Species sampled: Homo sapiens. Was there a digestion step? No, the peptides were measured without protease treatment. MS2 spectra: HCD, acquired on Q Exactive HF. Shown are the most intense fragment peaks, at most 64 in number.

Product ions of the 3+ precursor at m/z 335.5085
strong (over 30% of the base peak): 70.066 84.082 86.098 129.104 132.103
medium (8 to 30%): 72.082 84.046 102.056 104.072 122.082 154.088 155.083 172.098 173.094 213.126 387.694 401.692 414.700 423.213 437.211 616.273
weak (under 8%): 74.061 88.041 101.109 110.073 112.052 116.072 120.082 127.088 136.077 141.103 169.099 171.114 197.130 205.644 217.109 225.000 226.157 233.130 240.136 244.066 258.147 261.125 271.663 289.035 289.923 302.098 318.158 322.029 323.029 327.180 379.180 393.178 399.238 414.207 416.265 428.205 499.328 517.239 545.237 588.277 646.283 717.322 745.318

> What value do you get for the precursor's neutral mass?
Result 1003.504 Da; calc: (m/z − 1.00728) × 3.

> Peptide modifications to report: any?
None to report.

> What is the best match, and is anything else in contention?
#1 KESGDREAL: 99%

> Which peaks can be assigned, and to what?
{"132.103": "y1", "258.147": "b2", "173.094": "b3++", "401.692": "b7++", "437.211": "b8++", "240.136": "b2-H2O", "393.178": "b7-NH3++", "428.205": "b8-H2O++", "101.109": "a1", "84.046": "imm. E-H2O", "84.082": "imm. K-NH3", "86.098": "imm. L/I", "88.041": "imm. D", "102.056": "imm. E"}

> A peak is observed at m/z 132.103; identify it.
The peak at m/z 132.103 comes from y1, that is, the last residue (L), charge 1+.